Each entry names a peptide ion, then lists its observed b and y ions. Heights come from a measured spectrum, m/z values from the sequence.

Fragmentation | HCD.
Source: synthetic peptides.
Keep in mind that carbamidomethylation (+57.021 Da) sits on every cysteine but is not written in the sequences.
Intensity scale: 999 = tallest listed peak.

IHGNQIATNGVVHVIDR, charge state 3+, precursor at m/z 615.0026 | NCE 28
175.119 712 y1
251.150 903 b2
308.172 104 b3
320.182 512 y5^2
367.701 91 b7^2
369.716 305 y6^2
403.230 268 y3
419.251 72 y7^2
422.215 72 b4
447.761 78 y8^2
502.298 442 y4
503.757 307 b10^2
504.783 181 y9^2
550.273 267 b5
555.307 194 y10^2
590.825 230 y11^2
639.357 778 y5
647.367 196 y12^2
663.357 157 b6
671.355 125 b13^2
711.397 99 y13^2
734.394 242 b7
738.426 701 y6
768.418 110 y14^2
796.929 999 y15^2
834.944 244 b16^2
835.442 171 b8
837.494 108 y7
894.516 169 y8
1006.506 248 b10
1008.559 246 y9
1105.575 109 b11
1109.606 289 y10
1180.643 266 y11
1204.643 78 b12

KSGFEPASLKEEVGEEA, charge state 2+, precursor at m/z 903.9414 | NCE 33
216.134 167 b2
219.098 152 y2
273.156 72 b3
348.140 37 y3
405.162 72 y4
420.224 185 b4
504.230 159 y5
549.267 999 b5
587.809 193 b11^2
629.812 30 y12^2
633.273 26 y6
646.320 71 b6
652.330 353 b12^2
694.333 69 y13^2
701.864 183 b13^2
717.357 245 b7
730.375 83 b14^2
794.896 194 b15^2
804.389 211 b8
859.418 203 b16^2
890.410 226 y8
917.473 556 b9
1003.494 79 y9
1045.568 168 b10
1090.526 76 y10
1161.563 33 y11
1174.610 89 b11
1258.616 408 y12
1303.653 197 b12
1387.659 48 y13
1402.721 119 b13
1588.785 37 b15
1591.749 36 y15
1678.781 48 y16

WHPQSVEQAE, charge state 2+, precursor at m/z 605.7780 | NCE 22
148.060 441 y1
219.098 834 y2
324.146 169 b2
347.156 190 y3
368.182 8 b6^2
432.704 102 b7^2
476.199 144 y4
496.733 754 b8^2
532.251 999 b9^2
549.257 92 b4
575.267 21 y5
636.289 49 b5
662.299 37 y6
735.357 297 b6
864.400 398 b7
887.411 121 y8
992.458 757 b8
1063.496 345 b9

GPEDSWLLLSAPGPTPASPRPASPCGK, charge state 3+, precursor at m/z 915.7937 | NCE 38
147.113 79 y1
155.081 671 b2
204.134 186 y2
284.124 265 b3
364.165 121 y3
399.151 386 b4
461.218 376 y4
486.183 113 b5
528.766 45 y10^2
548.250 86 y5
612.811 601 y12^2
663.335 59 y13^2
672.262 50 b6
711.862 162 y14^2
716.340 137 y7
740.372 241 y15^2
785.346 74 b7
788.899 696 y16^2
824.417 107 y17^2
867.933 13 y18^2
872.441 24 y8
898.430 44 b8
924.475 19 y19^2
969.493 272 y9
981.017 17 y20^2
1011.515 12 b9
1056.526 185 y10
1098.547 49 b10
1099.566 30 b22^2
1127.563 96 y11
1224.615 999 y12
1325.663 95 y13
1422.716 134 y14
1479.737 179 y15
1576.790 276 y16
1647.827 28 y17
1734.859 28 y18